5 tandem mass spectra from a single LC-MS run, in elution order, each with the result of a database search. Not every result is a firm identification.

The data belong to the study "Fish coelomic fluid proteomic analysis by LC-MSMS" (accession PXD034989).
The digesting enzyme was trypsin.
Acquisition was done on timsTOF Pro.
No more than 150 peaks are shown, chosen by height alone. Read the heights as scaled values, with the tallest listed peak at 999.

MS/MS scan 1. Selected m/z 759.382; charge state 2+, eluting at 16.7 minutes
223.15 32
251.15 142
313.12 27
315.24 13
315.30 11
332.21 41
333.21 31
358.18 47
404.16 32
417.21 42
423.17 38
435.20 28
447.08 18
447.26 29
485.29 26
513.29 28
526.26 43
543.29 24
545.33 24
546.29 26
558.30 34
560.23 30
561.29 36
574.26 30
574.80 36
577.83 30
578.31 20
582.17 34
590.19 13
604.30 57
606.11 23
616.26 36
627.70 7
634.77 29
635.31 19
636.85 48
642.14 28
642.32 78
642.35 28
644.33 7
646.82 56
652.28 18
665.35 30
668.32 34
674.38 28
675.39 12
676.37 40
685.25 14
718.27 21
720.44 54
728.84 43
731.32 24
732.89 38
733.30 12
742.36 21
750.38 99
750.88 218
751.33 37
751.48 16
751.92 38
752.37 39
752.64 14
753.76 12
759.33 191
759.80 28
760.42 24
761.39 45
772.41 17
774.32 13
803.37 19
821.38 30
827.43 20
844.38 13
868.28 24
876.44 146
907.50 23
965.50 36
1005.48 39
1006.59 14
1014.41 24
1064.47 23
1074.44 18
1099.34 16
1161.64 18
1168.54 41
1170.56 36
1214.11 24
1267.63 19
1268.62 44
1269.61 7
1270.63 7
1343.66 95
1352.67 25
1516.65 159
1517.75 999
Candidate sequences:
- HLVYESDLNKDGK (confidence 0.99)
Chemical formula: C66H104N18O23 | Calculated monoisotopic mass: 1516.7522 Da | Order not fixed by the main ion series: H1-L2, S6-D7, K10-K13
Fragment ions: 223.15 [a(2)], 251.15 [b(2)], 332.21 [b(3)-18], 447.26 [y(4)], 485.29 [a(4)], 513.29 [b(4)], 543.29 [y(5)-18], 561.29 [y(5)], 642.32 [b(5)], 674.38 [y(6)], 675.39 [y(6) isotope], 750.38 [precursor-18(2+)], 750.88 [precursor-17(2+)], 844.38 [b(7)], 876.44 [y(8)], 1005.48 [y(9)], 1168.54 [y(10)], 1267.63 [y(11)], 1517.75 [precursor]

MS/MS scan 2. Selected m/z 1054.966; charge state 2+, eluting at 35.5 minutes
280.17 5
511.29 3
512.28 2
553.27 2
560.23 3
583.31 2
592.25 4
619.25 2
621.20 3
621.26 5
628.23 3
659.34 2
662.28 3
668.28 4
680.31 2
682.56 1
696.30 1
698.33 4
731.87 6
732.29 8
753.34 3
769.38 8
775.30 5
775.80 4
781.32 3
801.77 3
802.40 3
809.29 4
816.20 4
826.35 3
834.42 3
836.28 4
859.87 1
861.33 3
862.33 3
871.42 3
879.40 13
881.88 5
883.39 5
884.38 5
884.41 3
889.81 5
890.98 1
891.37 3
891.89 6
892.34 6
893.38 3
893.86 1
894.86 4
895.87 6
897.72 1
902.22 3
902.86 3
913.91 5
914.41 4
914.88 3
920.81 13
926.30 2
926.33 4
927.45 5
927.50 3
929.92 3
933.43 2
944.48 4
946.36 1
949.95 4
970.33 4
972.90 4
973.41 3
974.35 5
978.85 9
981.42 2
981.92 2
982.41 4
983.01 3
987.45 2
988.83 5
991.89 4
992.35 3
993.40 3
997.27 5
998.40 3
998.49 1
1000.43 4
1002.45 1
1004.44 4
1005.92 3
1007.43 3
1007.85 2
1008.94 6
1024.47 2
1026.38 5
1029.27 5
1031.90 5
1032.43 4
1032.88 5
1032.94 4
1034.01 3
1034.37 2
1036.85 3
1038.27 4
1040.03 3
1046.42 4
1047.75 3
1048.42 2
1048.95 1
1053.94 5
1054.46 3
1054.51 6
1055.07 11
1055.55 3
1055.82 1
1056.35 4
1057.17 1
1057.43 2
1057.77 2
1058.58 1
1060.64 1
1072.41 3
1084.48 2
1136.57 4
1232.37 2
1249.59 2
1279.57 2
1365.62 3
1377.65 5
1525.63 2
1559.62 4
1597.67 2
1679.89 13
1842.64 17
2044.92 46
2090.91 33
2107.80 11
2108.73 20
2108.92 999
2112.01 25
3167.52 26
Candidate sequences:
- M[+15.9949]PVTDGDEPHSSAWATTYK (confidence 0.60)
Fragment ions: 280.17 [b(3)-64], 512.28 [y(4)], 560.23 [b(5)], 583.31 [y(5)], 680.31 [y(12)-18(2+)], 732.29 [b(7)], 769.38 [y(6)], 861.33 [b(8)], 883.39 [y(16)(2+)], 891.37 [b(17)-18(2+)], 927.45 [y(8)], 972.90 [b(18)-18(2+)], 1377.65 [y(12)], 1597.67 [b(15)], 2108.92 [precursor]

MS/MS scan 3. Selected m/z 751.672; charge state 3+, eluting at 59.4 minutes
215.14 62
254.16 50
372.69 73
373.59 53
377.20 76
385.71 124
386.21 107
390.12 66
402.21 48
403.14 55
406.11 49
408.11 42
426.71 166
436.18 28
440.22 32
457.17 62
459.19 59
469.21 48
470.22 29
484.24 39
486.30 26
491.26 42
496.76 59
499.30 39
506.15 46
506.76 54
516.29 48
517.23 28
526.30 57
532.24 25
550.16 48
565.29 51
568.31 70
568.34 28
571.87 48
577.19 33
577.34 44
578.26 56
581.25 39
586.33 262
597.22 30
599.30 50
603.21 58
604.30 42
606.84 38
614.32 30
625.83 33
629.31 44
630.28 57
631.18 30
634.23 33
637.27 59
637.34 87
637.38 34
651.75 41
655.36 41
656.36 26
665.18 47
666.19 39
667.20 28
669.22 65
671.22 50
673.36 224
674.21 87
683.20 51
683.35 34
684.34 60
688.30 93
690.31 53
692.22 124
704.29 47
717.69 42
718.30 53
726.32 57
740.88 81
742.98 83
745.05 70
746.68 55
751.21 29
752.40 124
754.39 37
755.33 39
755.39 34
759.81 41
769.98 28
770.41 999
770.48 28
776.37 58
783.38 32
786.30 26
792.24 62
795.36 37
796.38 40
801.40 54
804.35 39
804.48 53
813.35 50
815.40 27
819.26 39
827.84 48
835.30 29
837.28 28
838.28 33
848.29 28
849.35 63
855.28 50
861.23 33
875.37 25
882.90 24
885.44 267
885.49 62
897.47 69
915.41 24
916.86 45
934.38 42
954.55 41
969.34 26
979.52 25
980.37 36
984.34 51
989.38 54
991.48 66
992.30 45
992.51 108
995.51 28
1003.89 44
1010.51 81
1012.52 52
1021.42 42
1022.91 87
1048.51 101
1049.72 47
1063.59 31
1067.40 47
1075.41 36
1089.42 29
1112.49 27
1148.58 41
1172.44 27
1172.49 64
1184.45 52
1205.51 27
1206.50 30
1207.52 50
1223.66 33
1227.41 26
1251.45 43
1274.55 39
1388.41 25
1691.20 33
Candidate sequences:
- LTDAIDATC[+57.0215]EDYDPSSINPR (confidence 0.90)
Chemical formula: C93H145N25O38S | Calculated monoisotopic mass: 2251.9903 Da | Order not fixed by the main ion series: L1-T2, D3-D6, A7-T8, C9-D11, I17-R20
Fragment ions: 215.14 [b(2)], 377.20 [y(7)-17(2+)], 385.71 [y(7)(2+)], 386.21 [y(7)(2+) isotope], 499.30 [y(4)], 568.31 [y(5)-18], 586.33 [y(5)], 629.31 [b(6)], 655.36 [y(6)-18], 656.36 [y(6)-18 isotope], 673.36 [y(6)], 718.30 [y(12)-17(2+)], 770.41 [y(7)], 783.38 [b(8)-18], 801.40 [b(8)], 885.44 [y(8)], 1048.51 [y(9)], 1205.51 [b(11)], 1206.50 [b(11) isotope], 1274.55 [y(11)-18]

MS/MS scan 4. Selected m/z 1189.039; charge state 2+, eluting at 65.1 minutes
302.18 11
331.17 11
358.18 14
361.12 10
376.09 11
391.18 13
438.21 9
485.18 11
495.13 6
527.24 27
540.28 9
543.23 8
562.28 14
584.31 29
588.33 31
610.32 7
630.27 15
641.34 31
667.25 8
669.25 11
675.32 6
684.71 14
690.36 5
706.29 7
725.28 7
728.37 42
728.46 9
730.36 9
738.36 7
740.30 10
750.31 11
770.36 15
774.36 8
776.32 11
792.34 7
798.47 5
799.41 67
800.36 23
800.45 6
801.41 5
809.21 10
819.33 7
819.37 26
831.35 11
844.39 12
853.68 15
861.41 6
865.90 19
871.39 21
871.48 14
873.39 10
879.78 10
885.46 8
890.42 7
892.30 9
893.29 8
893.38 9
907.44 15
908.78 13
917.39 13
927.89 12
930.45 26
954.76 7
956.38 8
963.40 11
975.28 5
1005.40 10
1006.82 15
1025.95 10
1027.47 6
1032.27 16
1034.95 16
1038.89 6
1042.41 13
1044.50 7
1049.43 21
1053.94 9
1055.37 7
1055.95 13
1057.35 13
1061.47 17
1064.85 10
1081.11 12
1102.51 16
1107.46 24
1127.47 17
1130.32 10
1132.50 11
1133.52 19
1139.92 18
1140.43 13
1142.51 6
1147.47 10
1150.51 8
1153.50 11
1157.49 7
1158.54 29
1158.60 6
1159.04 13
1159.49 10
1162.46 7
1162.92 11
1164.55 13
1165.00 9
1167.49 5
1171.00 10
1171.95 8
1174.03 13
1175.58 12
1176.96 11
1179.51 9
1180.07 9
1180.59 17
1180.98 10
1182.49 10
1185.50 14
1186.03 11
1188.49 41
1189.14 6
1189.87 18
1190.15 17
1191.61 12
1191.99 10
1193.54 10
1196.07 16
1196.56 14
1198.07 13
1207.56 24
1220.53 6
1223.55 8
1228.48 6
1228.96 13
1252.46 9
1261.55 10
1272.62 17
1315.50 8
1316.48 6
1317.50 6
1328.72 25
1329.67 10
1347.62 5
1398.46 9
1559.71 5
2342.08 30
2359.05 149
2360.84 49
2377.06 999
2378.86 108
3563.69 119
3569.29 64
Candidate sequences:
- NTISEC[+57.0215]LAC[+57.0215]GLGGNMASGPGTGPR (confidence 0.90)
Chemical formula: C94H157N31O35S3 | Calculated monoisotopic mass: 2376.0620 Da | Order not fixed by the main ion series: N1-L7, A8-C9, G10-L11, P19-R24
Fragment ions: 527.24 [b(5)-18], 584.31 [y(6)], 641.34 [y(7)], 728.37 [y(8)], 799.41 [y(9)], 800.36 [b(7)-18], 871.39 [b(8)-18], 930.45 [y(10)], 1027.47 [y(11)-17], 1044.50 [y(11)], 1049.43 [b(9)], 1158.54 [y(13)], 1559.71 [y(17)], 2377.06 [precursor]

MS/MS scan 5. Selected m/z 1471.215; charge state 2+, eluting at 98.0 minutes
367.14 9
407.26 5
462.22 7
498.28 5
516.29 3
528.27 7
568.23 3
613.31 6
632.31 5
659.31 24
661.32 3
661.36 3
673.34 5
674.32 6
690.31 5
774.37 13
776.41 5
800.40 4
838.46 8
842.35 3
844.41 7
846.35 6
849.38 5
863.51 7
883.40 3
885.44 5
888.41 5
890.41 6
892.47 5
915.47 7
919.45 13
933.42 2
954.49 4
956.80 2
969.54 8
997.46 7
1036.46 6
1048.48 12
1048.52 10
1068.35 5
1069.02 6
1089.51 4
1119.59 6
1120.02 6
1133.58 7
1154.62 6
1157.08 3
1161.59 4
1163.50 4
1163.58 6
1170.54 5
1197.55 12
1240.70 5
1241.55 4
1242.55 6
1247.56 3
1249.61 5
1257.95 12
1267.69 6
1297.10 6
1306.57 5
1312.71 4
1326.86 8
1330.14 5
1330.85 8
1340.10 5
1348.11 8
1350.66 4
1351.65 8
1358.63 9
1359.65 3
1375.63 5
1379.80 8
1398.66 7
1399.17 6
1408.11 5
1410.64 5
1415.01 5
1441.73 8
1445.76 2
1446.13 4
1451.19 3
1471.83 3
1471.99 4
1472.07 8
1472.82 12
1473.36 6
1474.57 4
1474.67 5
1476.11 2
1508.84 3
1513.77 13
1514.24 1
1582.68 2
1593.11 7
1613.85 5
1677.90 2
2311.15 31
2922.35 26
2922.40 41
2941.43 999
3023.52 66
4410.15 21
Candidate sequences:
- ILGMTDPNVVLILEQC[+57.0215]WANTNPTGER (confidence 0.60)
Fragment ions: 462.22 [y(4)], 498.28 [b(5)-18], 516.29 [b(5)], 613.31 [b(6)-18], 673.34 [y(6)], 774.37 [y(7)], 888.41 [y(8)], 1379.80 [b(13)], 1508.84 [b(14)], 2311.15 [y(20)]